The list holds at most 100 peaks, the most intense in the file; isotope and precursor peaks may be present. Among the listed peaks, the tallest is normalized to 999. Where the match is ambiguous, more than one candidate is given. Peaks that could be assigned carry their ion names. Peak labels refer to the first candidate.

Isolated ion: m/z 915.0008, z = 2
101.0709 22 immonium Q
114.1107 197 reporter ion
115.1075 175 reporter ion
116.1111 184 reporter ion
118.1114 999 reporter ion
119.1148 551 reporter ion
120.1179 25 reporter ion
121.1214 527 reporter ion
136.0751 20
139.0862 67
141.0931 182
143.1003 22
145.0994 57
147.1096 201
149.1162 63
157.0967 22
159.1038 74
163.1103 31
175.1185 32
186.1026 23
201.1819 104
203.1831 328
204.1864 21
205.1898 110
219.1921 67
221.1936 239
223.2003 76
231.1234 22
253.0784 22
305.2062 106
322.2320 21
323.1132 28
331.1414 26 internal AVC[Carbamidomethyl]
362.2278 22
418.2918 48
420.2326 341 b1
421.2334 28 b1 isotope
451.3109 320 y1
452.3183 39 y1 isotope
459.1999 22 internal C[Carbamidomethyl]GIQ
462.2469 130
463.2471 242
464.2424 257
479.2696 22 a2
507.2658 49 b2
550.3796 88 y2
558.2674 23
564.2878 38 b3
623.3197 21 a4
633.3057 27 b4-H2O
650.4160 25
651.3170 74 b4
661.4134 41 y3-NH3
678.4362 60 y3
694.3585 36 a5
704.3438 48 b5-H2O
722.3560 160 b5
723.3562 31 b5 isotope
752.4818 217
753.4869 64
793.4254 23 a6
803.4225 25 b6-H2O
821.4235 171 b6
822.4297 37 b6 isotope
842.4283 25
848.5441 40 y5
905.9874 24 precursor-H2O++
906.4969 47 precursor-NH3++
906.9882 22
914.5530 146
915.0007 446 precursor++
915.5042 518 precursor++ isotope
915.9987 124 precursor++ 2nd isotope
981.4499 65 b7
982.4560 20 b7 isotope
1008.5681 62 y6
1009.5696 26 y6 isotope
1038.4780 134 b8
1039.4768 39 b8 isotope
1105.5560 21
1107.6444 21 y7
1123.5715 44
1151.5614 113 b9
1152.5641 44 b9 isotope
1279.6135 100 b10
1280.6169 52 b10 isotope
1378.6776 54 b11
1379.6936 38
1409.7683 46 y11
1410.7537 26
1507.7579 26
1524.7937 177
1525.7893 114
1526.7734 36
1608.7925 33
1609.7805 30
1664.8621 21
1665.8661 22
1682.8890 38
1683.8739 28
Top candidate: [iTRAQ8plex]-DSGSAVC[Carbamidomethyl]GIQVK[iTRAQ8plex] - 99%
Mass error: -5.7 ppm
Matched intensity: 63%
Cleavages seen: 11 of 11
Protein match: Uncharacterized protein (C7M84_007383, A0A3R7QPS5)
Location: 370-381
Cleavage: one end was not made by the enzyme

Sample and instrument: The sample under study is from Penaeus vannamei. The sample: material: hepatopancreas; treatment: white spot syndrome virus infection; time: 12 h post infection. Proteins were subjected to digestion with trypsin. Acquisition was done on Q Exactive HF.